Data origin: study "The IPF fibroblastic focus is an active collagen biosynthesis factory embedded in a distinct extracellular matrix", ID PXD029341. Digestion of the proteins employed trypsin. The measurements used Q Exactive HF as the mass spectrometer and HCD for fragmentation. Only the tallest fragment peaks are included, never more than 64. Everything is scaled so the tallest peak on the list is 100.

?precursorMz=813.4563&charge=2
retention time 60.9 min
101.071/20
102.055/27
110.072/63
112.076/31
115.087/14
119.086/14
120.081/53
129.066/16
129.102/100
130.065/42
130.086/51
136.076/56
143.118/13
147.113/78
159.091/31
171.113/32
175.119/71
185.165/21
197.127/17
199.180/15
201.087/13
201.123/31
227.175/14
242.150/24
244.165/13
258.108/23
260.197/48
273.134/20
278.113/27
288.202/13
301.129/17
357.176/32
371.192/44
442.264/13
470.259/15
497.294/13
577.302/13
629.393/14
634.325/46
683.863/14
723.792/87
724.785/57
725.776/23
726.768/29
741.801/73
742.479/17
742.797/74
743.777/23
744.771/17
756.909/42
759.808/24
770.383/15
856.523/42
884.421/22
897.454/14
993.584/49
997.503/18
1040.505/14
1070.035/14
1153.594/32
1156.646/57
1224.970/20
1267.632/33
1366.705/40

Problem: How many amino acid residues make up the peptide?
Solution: It has 14 residues.

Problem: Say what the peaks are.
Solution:
147.113,y(1) +K
260.197,y(2) +I
629.393,y(5) +K[Formyl]NV
742.479,y(6) +L
856.523,y(7) +N
993.584,y(8) +H
497.294,y(8)^2
1156.646,y(9) +Y
756.909,y(13)^2
171.113,b(2) +IG
242.150,b(3) +A
371.192,b(4) +E
470.259,b(5) +V
770.383,b(7) +YH
884.421,b(8) +N
997.503,b(9) +L
1153.594,b(10) +K[Formyl]
577.302,b(10)^2
1267.632,b(11) +N
634.325,b(11)^2
1366.705,b(12) +V
683.863,b(12)^2
129.102,y(1)-18
130.086,y(1)-17
143.118,a(2)
442.264,a(5)
101.071,int GA-28
129.066,int GA
201.087,int AE
258.108,int GAE
273.134,int YH-28
301.129,int YH
357.176,int GAEV
102.055,Imm-E
110.072,Imm-H
136.076,Imm-Y

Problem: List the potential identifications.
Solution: IGAEVYHNLK[Formyl]NVIK (confidence 90%)

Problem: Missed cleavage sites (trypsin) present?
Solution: None were missed.